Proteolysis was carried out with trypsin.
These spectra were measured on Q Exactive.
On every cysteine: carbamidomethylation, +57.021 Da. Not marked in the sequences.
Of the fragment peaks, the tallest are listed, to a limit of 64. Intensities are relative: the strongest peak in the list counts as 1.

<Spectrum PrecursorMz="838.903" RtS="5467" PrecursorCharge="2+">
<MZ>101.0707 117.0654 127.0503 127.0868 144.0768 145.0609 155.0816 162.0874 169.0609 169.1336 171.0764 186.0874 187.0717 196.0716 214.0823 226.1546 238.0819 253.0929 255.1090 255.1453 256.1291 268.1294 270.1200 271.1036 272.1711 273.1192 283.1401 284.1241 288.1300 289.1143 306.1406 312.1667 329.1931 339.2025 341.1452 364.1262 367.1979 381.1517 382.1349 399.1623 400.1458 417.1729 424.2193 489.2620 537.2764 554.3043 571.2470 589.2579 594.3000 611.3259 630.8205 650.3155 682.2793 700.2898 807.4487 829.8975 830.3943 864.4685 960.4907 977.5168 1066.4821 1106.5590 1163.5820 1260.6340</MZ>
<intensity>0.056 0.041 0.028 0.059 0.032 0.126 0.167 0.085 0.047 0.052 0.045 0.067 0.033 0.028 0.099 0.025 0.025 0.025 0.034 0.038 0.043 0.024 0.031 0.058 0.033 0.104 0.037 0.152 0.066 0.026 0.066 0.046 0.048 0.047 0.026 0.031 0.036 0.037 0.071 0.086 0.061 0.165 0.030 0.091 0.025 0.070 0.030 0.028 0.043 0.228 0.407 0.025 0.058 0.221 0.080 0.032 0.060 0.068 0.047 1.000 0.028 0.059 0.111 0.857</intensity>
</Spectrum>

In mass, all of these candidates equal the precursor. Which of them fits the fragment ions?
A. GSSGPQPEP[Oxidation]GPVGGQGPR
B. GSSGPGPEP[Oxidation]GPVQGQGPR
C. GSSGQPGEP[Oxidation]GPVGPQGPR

Option: C; peptide: GSSGQPGEP[Oxidation]GPVGPQGPR.

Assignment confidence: 90%
Assignments:
101.0707 → immonium Q
117.0654 → a2
127.0503 → b2-H2O
127.0868 → internal PG-CO
145.0609 → b2
155.0816 → internal PG
169.0609 → internal GE-H2O
171.0764 → internal P[Oxidation]G
186.0874 → internal GQ
187.0717 → internal GE
214.0823 → b3-H2O
255.1090 → internal SGQ-H2O
255.1453 → y2-NH3
268.1294 → internal P[Oxidation]GP
271.1036 → b4-H2O
272.1711 → y2
273.1192 → internal SGQ
283.1401 → internal GQP
284.1241 → internal PGE
289.1143 → b4
312.1667 → y3-NH3
329.1931 → y3
367.1979 → internal P[Oxidation]GPV
399.1623 → b5-H2O
400.1458 → b5-NH3
417.1729 → b5
424.2193 → internal P[Oxidation]GPVG
489.2620 → y10++
537.2764 → y5-NH3
554.3043 → y5
571.2470 → b7
594.3000 → y6-NH3
611.3259 → y6
630.8205 → y13++
682.2793 → b8-H2O
700.2898 → b8
807.4487 → y8
829.8975 → parent-H2O++
830.3943 → parent-NH3++
864.4685 → y9
960.4907 → y10-NH3
977.5168 → y10
1066.4821 → b12
1106.5590 → y11
1163.5820 → y12
1260.6340 → y13